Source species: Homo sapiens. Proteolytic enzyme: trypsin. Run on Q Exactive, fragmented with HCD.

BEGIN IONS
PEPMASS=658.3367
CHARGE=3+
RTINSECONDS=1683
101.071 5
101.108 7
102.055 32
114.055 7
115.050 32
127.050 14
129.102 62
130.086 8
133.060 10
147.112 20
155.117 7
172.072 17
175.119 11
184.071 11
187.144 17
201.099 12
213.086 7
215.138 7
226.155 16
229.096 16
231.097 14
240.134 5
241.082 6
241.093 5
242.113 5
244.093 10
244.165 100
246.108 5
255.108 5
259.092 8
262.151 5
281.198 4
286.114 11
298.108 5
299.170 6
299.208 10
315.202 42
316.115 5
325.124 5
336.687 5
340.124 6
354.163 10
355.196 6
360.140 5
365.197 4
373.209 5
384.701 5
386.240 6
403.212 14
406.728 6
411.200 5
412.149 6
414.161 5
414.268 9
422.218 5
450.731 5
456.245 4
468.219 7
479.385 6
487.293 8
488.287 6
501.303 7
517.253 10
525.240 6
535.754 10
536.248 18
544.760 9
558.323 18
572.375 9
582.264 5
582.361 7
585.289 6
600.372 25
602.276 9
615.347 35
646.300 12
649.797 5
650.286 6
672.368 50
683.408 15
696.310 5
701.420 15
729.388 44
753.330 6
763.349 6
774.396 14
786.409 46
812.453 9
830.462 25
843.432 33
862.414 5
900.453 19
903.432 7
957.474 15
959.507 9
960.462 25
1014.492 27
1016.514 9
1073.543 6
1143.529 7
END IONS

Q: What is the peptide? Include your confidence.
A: KVASTLTEEGGGGGGGGGSVAPK, probability 0.99

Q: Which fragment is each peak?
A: 101.108: a1, 102.055: immonium E, 115.050: int. GG, 129.102: y1-18, 130.086: y1-17, 147.112: y1, 172.072: int. GGG, 187.144: int. TL-28, 213.086: int. TE-18, 215.138: int. TL, 226.155: y2-18, 231.097: int. TE, 241.082: int. EE-18, 244.093: int. EGG, 244.165: y2, 259.092: int. EE, 281.198: b3-18, 299.170: y7-18^2+, 299.208: b3, 315.202: y3, 316.115: int. EEG, 336.687: y8^2+, 355.196: int. SVAP, 360.140: int. TEE, 365.197: y9^2+, 373.209: int. ASTL, 384.701: y10-18^2+, 386.240: b4, 406.728: b8-18^2+, 414.268: y4, 422.218: y11^2+, 450.731: y12^2+, 501.303: y5, 558.323: y6, 572.375: a6, 582.361: b6-18, 585.289: b13-18^2+, 600.372: b6, 615.347: y7, 672.368: y8, 683.408: b7-18, 701.420: b7, 729.388: y9, 786.409: y10, 812.453: b8-18, 830.462: b8, 843.432: y11, 900.453: y12, 957.474: y13, 959.507: b9, 1014.492: y14, 1073.543: b11, 1143.529: y15

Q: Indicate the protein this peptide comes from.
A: Zinc finger protein 384 (ZNF384, Q8TF68), residues 167 to 189.

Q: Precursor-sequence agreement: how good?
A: +1.1 ppm, based on a calculated m/z of 658.3360.